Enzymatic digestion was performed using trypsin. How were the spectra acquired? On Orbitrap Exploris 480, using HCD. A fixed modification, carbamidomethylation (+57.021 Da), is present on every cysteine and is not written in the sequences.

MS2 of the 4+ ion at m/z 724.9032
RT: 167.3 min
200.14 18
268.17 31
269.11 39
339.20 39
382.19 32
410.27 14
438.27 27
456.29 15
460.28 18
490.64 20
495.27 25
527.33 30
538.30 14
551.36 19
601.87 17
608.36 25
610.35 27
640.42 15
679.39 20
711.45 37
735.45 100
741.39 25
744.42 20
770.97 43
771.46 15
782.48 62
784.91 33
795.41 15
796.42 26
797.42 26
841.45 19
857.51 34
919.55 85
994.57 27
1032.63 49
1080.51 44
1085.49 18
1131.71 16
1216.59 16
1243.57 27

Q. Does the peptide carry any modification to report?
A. No modifications to list.

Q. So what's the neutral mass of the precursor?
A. 2895.584 Da, the result of (m/z minus 1.00728) times 4.

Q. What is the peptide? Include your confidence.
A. MHILLANDDGYLAPGLAVLHAALAPLAR (confidence 99%)

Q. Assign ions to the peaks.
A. 268.17: int(PGL), 269.11: b(2), 339.20: int(LAPG), 382.19: b(3), 438.27: int(PGLAV), 456.29: y(4), 460.28: y(9)++, 490.64: y(15)+++, 495.27: b(4), 527.33: y(5), 551.36: int(PGLAVL), 601.87: y(12)++, 608.36: b(5), 640.42: y(6), 679.39: b(6), 711.45: y(7), 735.45: y(15)++, 770.97: y(16)++, 782.48: y(8), 919.55: y(9), 1032.63: y(10), 1080.51: b(10), 1131.71: y(11), 1243.57: b(11)

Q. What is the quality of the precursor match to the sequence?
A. Theory gives m/z 724.9021; the error is then +1.5 ppm.

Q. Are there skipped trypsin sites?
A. Zero missed sites.